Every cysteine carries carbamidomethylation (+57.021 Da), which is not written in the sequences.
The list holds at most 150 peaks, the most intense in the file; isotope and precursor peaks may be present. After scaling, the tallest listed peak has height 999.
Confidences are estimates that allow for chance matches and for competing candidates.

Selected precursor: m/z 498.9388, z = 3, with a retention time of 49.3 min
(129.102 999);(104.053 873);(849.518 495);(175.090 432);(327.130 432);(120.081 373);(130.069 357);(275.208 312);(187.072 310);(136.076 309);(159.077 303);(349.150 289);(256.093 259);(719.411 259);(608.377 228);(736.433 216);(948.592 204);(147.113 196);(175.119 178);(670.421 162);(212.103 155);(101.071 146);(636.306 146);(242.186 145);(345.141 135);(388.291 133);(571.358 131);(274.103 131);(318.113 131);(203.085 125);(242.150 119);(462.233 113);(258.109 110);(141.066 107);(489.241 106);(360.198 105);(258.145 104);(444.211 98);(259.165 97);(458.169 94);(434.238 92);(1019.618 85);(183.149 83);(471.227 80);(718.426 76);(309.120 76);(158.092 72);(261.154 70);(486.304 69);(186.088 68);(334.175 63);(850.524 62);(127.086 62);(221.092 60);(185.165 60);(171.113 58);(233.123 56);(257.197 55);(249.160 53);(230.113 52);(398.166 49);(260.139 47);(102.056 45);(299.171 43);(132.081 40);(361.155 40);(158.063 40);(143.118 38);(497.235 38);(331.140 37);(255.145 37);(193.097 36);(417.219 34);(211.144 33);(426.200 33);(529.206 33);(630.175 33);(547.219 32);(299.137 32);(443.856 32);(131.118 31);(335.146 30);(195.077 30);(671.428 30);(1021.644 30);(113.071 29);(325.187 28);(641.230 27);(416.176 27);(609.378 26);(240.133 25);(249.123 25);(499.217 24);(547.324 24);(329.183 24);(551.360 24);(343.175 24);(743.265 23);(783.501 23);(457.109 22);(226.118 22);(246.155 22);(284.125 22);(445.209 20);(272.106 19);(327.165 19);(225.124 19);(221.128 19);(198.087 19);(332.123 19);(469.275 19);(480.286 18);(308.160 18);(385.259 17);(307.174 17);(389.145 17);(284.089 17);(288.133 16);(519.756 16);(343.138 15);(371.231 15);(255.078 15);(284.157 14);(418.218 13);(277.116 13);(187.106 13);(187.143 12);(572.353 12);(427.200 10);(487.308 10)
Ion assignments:
m/z 101.071: imm Q
m/z 104.053: imm M
m/z 129.102: y1-H2O
m/z 136.076: imm Y
m/z 147.113: y1
m/z 175.090: a2
m/z 203.085: b2
m/z 230.113: ASA internal
m/z 240.133: SAV-H2O internal
m/z 256.093: DAS-H2O internal
m/z 257.197: y2-H2O
m/z 258.109: ADA internal
m/z 258.145: SAV internal
m/z 274.103: DAS internal
m/z 275.208: y2
m/z 299.171: IQG internal
m/z 318.113: b3
m/z 329.183: ASAV internal
m/z 334.175: GYI internal
m/z 345.141: ADAS internal
m/z 349.150: QGY internal
m/z 361.155: a4
m/z 371.231: SAVI internal
m/z 388.291: y3
m/z 389.145: b4
m/z 458.169: b5-H2O
m/z 462.233: IQGY internal
m/z 529.206: b6-H2O
m/z 547.219: b6
m/z 551.360: y4
m/z 608.377: y5
m/z 609.378: y5 13C
m/z 719.411: y6-NH3
m/z 736.433: y6
m/z 849.518: y7
m/z 850.524: y7 13C
m/z 948.592: y8
m/z 1019.618: y9
Possible identities:
  MADASAVIQGYIKK: confident, 99%
Molecular formula: C66H111N17O20S
Error: +2.3 ppm
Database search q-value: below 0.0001
Another precursor seems to contribute: NPLVSVLPR/2 at m/z 497.81, with y1 175.119, b2 212.103, b3 325.187, y3 385.259, y5 571.358, y6 670.421

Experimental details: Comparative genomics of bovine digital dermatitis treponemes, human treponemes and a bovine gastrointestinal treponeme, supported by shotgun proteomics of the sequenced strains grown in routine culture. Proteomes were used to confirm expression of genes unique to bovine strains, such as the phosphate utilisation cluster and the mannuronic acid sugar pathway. The sample: material: cell pellet. The proteins had been digested by trypsin. Acquired on Q Exactive.